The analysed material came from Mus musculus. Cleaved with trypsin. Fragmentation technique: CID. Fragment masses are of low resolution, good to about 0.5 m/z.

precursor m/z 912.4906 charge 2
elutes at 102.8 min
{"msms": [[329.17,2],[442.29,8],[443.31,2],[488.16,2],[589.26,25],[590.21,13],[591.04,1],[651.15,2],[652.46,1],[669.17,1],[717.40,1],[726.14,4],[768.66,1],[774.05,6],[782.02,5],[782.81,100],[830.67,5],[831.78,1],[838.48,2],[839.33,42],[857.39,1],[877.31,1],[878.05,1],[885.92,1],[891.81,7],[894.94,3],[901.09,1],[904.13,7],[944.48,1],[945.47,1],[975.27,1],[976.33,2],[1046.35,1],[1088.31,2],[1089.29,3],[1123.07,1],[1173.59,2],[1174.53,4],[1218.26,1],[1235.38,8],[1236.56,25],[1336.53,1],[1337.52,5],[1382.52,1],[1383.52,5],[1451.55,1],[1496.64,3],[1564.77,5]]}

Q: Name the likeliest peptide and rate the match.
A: [TMT6plex]-VLFPGNSTQYNILE (confidence 99%)

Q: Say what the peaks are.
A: 1235.38 is y11, 442.29 is b2, 589.26 is b3, 944.48 is b7, 1173.59 is b9, 839.33 is b6-H2O, 904.13 is precursor-NH3(2+), 443.31 is b2 iso1

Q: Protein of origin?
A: Microtubule-associated protein 1B (Map1b, P14873), residues 487 to 500.